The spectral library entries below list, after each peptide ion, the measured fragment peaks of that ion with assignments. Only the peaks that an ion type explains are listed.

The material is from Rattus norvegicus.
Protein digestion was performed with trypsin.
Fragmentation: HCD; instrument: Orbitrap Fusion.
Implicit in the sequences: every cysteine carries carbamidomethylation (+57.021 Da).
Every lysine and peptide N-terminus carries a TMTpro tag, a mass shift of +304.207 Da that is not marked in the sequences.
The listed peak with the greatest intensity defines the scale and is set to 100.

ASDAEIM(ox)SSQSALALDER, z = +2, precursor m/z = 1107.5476
158.092: 3% (y1-NH3)
175.119: 27% (y1)
286.151: 4% (y2-H2O)
287.135: 7% (y2-NH3)
304.161: 100% (y2)
305.214: 12% (intact tag)
348.256: 10% (a1)
376.251: 33% (b1)
402.161: 2% (y3-NH3)
419.188: 6% (y3)
435.289: 2% (a2)
463.284: 7% (b2)
532.272: 5% (y4)
578.310: 40% (b3)
586.282: 2% (y5-NH3)
603.309: 11% (y5)
649.347: 13% (b4)
716.394: 5% (y6)
750.395: 9% (a5)
778.390: 32% (b5)
787.431: 8% (y7)
863.479: 18% (a6)
874.463: 7% (y8)
891.474: 21% (b6)
974.510: 5% (b7-CH4SO)
1002.520: 4% (y9)
1038.510: 4% (b7)
1075.547: 92% (p-CH4SO(2+))
1089.551: 11% (y10)
1148.578: 2% (b9-CH4SO)
1176.585: 10% (y11)
1259.621: 12% (y12-CH4SO)
1372.704: 9% (y13-CH4SO)
1434.703: 3% (b12-CH4SO)
1501.749: 5% (y14-CH4SO)
1572.786: 13% (y15-CH4SO)
1687.807: 2% (y16-CH4SO)
1774.850: 5% (y17-CH4SO)
1846.939: 2% (b16-CH4SO)
Reliability: firm

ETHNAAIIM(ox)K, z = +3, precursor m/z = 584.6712
158.093: 2% (int(NA-CO))
186.088: 4% (int(NA))
257.124: 3% (int(NAA))
305.215: 12% (intact tag)
324.224: 2% (y3-CH4SO(2+))
327.680: 4% (b3-H2O(2+))
336.685: 42% (b3(2+))
353.157: 2% (int(THN))
356.224: 2% (y3(2+))
384.702: 6% (b4-H2O(2+))
393.707: 100% (b4(2+))
406.262: 3% (a1)
420.220: 3% (b5-H2O(2+))
420.712: 3% (b5-NH3(2+))
429.225: 78% (b5(2+))
434.257: 14% (b1)
451.320: 24% (y1)
456.231: 6% (b6-NH3(2+))
464.744: 42% (b6(2+))
517.294: 5% (b2-H2O)
521.286: 3% (b7(2+))
534.357: 26% (y2-CH4SO)
535.305: 19% (b2)
598.355: 13% (y2)
644.368: 3% (a3)
647.441: 19% (y3-CH4SO)
672.364: 9% (b3)
711.439: 8% (y3)
760.525: 7% (y4-CH4SO)
786.407: 2% (b4)
824.522: 2% (y4)
831.562: 4% (y5-CH4SO)
857.444: 2% (b5)
928.482: 3% (b6)
Reliability: firm

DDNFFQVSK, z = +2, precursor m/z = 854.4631
120.081: 14% (imm(F))
305.214: 44% (intact tag)
420.241: 46% (b1)
451.320: 64% (y1)
535.268: 71% (b2)
538.352: 100% (y2)
637.420: 49% (y3)
649.311: 54% (b3)
748.452: 12% (y4-NH3)
765.479: 26% (y4)
768.385: 45% (a4)
796.379: 70% (b4)
912.547: 30% (y5)
915.454: 17% (a5)
943.448: 54% (b5)
1043.513: 11% (a6)
1054.482: 9% (b6-NH3)
1059.616: 8% (y6)
1071.506: 76% (b6)
1170.574: 30% (b7)
1173.658: 12% (y7)
Reliability: firm

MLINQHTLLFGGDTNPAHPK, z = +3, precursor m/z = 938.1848
235.119: 6% (int(HP))
274.690: 8% (y2(2+))
305.214: 20% (intact tag)
343.219: 5% (y3(2+))
427.264: 7% (y5(2+))
436.255: 14% (b1)
451.320: 49% (y1)
475.772: 4% (y6-NH3(2+))
521.295: 12% (b6(2+))
548.373: 100% (y2)
549.339: 13% (b2)
562.814: 16% (b7-H2O(2+))
571.819: 25% (b7(2+))
619.355: 9% (b8-H2O(2+))
628.360: 7% (b8(2+))
628.862: 10% (b8(2+) 13C)
662.423: 10% (b3)
684.903: 9% (b9(2+))
685.432: 8% (y3)
776.466: 6% (b4)
853.522: 8% (y5)
904.523: 16% (b5)
Reliability: firm

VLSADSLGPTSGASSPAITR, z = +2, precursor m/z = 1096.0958
158.092: 2% (y1-NH3)
169.097: 5% (int(PA))
175.119: 17% (y1)
256.129: 4% (int(GPT))
259.140: 4% (y2-NH3)
276.167: 8% (y2)
282.181: 3% (int(PAI))
305.214: 31% (intact tag)
343.161: 3% (int(GPTS))
376.288: 45% (a1)
389.251: 4% (y3)
404.283: 100% (b1)
489.372: 4% (a2)
517.367: 36% (b2)
540.314: 8% (y5-NH3)
557.341: 20% (y5)
576.404: 3% (a3)
586.388: 6% (b3-H2O)
604.399: 20% (b3)
627.345: 2% (y6-NH3)
644.373: 8% (y6)
647.442: 2% (a4)
657.425: 5% (b4-H2O)
675.436: 9% (b4)
731.405: 6% (y7)
790.463: 38% (b5)
802.442: 4% (y8)
849.499: 4% (a6)
859.464: 7% (y9)
877.495: 23% (b6)
946.495: 9% (y10)
962.584: 5% (a7)
972.568: 8% (b7-H2O)
990.579: 14% (b7)
1047.542: 2% (y11)
1047.600: 14% (b8)
1087.092: 7% (p-H2O(2+))
1144.596: 19% (y12)
1184.596: 3% (y13-NH3)
1201.617: 39% (y13)
1314.703: 10% (y14)
1383.724: 3% (y15-H2O)
1401.733: 57% (y15)
1516.760: 8% (y16)
1587.798: 9% (y17)
1674.831: 13% (y18)
1787.915: 16% (y19)
Reliability: firm